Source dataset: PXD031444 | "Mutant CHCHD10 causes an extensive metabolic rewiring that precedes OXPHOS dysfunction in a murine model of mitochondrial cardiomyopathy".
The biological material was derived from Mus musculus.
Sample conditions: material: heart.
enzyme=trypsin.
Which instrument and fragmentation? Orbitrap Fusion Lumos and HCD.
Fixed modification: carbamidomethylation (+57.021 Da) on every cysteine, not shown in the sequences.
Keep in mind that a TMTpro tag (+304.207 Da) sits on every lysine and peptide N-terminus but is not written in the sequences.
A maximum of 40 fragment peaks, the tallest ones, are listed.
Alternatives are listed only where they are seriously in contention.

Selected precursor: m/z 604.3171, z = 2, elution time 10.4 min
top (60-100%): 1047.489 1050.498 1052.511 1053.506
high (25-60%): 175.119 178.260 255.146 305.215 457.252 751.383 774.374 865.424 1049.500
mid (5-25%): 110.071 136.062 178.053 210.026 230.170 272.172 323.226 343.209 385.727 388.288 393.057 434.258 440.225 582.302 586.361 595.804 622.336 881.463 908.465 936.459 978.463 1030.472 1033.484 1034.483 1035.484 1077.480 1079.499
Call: ESTENAPR
Confidence: 99%
PTMs: only the fixed ones
Theoretical neutral mass: 1206.6165 Da
Precursor error: +2.6 ppm
Explained intensity: 32%
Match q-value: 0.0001
Protein: Pro-neuropeptide Y (Npy, P57774)
Protein positions: 81-88
Observed mass: 1206.620 Da
Residues whose order the peaks leave open: S2-T3
Identified fragments:
m/z 305.215: tag ion
m/z 255.146: y2-17
m/z 457.252: y4
m/z 774.374: y7
m/z 175.119: y1
m/z 751.383: b4
m/z 865.424: b5
m/z 936.459: b6
m/z 434.258: b1
m/z 272.172: y2
m/z 595.804: parent-17^2
m/z 343.209: y3
m/z 908.465: a6
m/z 622.336: b3
m/z 440.225: y4-17